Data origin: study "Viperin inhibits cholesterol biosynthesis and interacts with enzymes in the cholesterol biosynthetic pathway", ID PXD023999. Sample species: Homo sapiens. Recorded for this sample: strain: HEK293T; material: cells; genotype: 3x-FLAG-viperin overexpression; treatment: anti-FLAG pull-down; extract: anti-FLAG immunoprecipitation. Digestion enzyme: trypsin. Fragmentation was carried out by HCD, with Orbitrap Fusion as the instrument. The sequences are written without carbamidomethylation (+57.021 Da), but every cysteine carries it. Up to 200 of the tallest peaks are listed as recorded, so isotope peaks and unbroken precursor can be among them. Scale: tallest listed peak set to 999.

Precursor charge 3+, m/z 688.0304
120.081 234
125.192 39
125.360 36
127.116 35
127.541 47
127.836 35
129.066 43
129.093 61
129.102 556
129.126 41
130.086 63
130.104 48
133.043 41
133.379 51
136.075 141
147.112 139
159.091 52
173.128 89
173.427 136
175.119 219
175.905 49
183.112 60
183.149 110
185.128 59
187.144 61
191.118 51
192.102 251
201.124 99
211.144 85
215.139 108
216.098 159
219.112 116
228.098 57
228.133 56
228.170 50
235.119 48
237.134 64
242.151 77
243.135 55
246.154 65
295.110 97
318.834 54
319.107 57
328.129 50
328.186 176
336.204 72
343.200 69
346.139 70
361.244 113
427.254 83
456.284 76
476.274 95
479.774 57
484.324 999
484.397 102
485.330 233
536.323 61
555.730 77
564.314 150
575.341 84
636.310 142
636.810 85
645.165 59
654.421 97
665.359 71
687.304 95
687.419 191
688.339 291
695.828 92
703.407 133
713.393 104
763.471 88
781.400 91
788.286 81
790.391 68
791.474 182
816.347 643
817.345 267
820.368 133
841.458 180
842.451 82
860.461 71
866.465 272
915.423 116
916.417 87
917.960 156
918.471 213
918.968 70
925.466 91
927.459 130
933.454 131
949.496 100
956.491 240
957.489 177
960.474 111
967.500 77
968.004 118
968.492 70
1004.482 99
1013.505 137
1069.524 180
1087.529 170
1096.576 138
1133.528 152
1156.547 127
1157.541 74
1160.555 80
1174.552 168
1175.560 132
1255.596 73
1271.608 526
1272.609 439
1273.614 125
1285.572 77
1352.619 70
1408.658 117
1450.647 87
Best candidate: KVDLVVHPSMDQNDPLVR (prob. 99%)
Modifications: none | Calculated monoisotopic mass: 2061.0677 Da | Protein's organism: Homo sapiens | Neutral mass: 2061.069 Da
What each peak is: 175.119 [y1] | 211.144 [b2-NH3] | 228.170 [b2] | 328.186 [int VDL] | 336.204 [int VVH] | 343.200 [b3] | 427.254 [int VDLV] | 456.284 [b4] | 479.774 [b9-NH3(2+)] | 484.324 [y4] | 485.330 [y4+i] | 636.310 [y11(2+)] | 636.810 [y11(2+)+i] | 654.421 [b6] | 695.828 [y12-H2O(2+)] | 713.393 [y6] | 791.474 [b7] | 841.458 [y7] | 860.461 [y15(2+)] | 917.960 [y16(2+)] | 956.491 [y8] | 957.489 [y8+i] | 967.500 [y17(2+)] | 968.004 [y17(2+)+i] | 1069.524 [y9-H2O] | 1087.529 [y9] | 1156.547 [y10-H2O] | 1157.541 [y10-H2O+i] | 1174.552 [y10] | 1175.560 [y10+i] | 1271.608 [y11] | 1272.609 [y11+i] | 1273.614 [y11+2i] | 1408.658 [y12]